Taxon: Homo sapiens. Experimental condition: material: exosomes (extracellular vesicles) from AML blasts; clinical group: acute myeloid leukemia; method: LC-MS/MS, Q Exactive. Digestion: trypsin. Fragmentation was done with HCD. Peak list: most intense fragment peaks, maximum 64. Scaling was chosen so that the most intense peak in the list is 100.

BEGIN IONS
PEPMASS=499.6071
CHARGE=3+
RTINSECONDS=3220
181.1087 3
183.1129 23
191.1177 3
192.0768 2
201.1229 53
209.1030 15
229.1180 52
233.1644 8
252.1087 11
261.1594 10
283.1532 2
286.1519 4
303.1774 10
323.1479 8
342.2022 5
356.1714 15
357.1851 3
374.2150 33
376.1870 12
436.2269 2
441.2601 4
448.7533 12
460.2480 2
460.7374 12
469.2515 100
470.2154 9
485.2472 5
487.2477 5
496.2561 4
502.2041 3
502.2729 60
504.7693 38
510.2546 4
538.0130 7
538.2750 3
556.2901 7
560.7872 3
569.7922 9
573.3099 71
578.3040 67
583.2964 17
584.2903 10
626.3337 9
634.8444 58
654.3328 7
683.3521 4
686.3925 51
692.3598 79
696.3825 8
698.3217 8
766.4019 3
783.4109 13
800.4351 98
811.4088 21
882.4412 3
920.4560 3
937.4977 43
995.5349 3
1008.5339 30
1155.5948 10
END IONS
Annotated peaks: 303.1774 y2 +QR, 374.2150 y3 +A, 502.2729 y4 +Q, 573.3099 y5 +A, 686.3925 y6 +L, 800.4351 y7 +N, 937.4977 y8 +H, 469.2515 y8(2+), 1008.5339 y9 +A, 504.7693 y9(2+), 1155.5948 y10 +F, 578.3040 y10(2+), 634.8444 y11(2+) +I, 692.3598 y12(2+) +D, 229.1180 b2 +LD, 342.2022 b3 +I, 811.4088 b7, 995.5349 b9 +LA, 286.1519 y2-NH3, 357.1851 y3-NH3, 485.2472 y4-NH3, 783.4109 y7-NH3, 460.7374 y8-NH3(2+), 496.2561 y9-NH3(2+), 569.7922 y10-NH3(2+), 626.3337 y11-NH3(2+), 683.3521 y12-H2O(2+), 201.1229 a2, 181.1087 int. AH-CO, 209.1030 int. AH, 233.1644 int. IF-CO, 252.1087 int. HN, 261.1594 int. IF, 323.1479 int. AHN, 356.1714 int. FAH, 376.1870 int. DIF, 436.2269 int. AHNL, 470.2154 int. FAHN
Best match: LDIFAHNLAQAQR
Assignment confidence: almost certain
Mods: none
Molecular formula: C66H105N21O19
Explained intensity: 88%
Source protein: Cathepsin W (CTSW, P56202)
Residues: 63-75
Protein's organism: Homo sapiens